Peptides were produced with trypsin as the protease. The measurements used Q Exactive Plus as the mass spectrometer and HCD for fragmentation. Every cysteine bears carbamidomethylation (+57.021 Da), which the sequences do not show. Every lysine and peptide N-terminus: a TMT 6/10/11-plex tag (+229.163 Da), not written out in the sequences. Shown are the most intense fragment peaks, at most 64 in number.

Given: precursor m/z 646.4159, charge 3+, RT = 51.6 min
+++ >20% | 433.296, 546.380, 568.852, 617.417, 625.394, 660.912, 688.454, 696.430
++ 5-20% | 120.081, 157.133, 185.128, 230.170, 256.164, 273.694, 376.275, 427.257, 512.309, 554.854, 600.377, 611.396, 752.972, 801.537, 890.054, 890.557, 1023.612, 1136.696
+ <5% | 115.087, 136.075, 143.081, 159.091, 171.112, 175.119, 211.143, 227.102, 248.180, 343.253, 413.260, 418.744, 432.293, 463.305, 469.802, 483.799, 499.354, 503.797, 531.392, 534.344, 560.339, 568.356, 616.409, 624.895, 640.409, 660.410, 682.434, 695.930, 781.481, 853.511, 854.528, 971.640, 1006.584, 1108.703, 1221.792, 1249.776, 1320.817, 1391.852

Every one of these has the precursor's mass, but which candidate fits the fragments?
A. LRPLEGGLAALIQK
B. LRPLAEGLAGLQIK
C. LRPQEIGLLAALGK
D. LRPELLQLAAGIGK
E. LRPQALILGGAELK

C, LRPQEIGLLAALGK.

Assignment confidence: very high
Annotation: 115.087: internal AA-CO, 143.081: internal AA, 157.133: internal LA-CO, 171.112: internal IG, 185.128: internal LA, 230.170: whole tag, 256.164: internal LAA, 273.694: y3^2, 343.253: b1, 376.275: y1, 418.744: b5-NH3^2, 427.257: b5^2, 433.296: y2, 483.799: b6^2, 499.354: b2, 503.797: b7-NH3^2, 512.309: b7^2, 546.380: y3, 560.339: b8-NH3^2, 568.852: b8^2, 617.417: y4, 625.394: b9^2, 640.409: prec-H2O^3, 660.912: b10^2, 688.454: y5, 696.430: b11^2, 752.972: b12^2, 781.481: b13^2, 801.537: y6, 853.511: b5, 971.640: y8, 1006.584: b7-NH3, 1023.612: b7, 1108.703: a8, 1136.696: b8, 1221.792: a9, 1249.776: b9, 1320.817: b10, 1391.852: b11